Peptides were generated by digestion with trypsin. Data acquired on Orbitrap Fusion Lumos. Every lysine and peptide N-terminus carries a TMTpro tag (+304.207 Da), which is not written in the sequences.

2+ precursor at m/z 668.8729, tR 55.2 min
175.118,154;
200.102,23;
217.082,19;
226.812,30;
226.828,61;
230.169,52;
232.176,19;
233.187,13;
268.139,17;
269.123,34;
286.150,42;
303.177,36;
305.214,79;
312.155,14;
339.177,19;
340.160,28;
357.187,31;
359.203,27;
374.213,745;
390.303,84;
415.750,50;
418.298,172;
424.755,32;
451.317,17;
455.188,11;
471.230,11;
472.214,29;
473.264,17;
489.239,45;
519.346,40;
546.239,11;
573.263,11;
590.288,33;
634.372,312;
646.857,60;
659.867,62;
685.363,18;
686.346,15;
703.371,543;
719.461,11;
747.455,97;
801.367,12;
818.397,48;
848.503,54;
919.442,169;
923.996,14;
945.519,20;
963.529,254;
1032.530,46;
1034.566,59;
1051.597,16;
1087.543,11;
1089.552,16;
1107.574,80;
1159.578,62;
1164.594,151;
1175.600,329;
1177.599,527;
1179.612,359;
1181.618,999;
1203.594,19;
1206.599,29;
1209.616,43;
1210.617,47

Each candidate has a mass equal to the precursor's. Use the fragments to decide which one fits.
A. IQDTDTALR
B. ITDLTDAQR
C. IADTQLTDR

(B)
Per candidate, the matched b and y ions number 3 for A, 15 for B and 3 for C.

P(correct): 0.99
Assigned peaks:
175.118,y1
200.102,int. AQ
217.082,int. TD
286.150,y2-17
303.177,y2
305.214,cleaved tag
357.187,y3-17
374.213,y3
390.303,a1
418.298,b1
471.230,y4-18
472.214,y4-17
489.239,y4
519.346,b2
573.263,y5-17
590.288,y5
634.372,b3
659.867,prec-18^2
685.363,y6-18
686.346,y6-17
703.371,y6
719.461,a4
747.455,b4
801.367,y7-17
818.397,y7
848.503,b5
919.442,y8
945.519,b6-18
963.529,b6
1034.566,b7